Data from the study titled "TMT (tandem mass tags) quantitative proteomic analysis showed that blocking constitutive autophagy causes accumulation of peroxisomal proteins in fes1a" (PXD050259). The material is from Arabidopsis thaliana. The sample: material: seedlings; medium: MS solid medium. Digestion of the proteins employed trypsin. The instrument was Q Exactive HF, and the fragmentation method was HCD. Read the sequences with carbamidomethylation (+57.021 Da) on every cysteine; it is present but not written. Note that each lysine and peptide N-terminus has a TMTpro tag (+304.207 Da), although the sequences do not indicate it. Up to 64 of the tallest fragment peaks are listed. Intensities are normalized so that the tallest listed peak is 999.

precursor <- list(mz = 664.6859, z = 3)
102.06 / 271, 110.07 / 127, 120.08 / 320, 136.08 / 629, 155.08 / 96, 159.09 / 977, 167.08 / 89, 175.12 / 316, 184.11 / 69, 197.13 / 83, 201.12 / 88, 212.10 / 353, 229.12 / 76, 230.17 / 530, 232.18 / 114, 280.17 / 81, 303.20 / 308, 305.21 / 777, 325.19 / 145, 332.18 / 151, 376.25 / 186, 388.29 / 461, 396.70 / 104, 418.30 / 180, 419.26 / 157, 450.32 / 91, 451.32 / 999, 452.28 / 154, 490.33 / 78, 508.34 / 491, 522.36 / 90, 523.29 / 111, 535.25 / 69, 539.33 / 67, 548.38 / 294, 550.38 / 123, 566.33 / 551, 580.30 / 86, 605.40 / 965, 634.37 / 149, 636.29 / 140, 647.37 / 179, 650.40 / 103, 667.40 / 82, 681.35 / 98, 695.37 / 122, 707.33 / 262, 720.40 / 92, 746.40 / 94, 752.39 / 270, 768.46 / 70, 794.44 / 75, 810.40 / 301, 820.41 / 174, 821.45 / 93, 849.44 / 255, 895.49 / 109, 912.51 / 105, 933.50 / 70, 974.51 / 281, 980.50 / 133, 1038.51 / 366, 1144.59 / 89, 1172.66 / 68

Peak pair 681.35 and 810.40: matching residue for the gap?
They sit 129.05 apart, and that matches glutamate (E) (residue mass 129.04).

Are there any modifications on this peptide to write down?
The answer is yes: oxidation on M2.

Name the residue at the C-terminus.
Lysine, written K.

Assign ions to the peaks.
451.32: y1 +K; 508.34: y2 +G; 605.40: y3 +P; 303.20: y3++; 768.46: y4 +Y; 376.25: b1 +A; 523.29: b2 +M[Oxidation]; 580.30: b3 +G; 681.35: b4 +T; 810.40: b5 +E; 1038.51: b7 +ID; 490.33: y2-H2O; 746.40: b5-CH4SO; 974.51: b7-CH4SO; 102.06: imm E; 136.08: imm Y; 159.09: imm W; 305.21: whole tag

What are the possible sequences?
AM[Oxidation]GTEIDWYPGK 99%

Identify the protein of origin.
Nucleosome assembly protein 1;1 (NAP1;1, Q9SZI2), residues 204 to 215 (not unique: other genes encoding it, 4).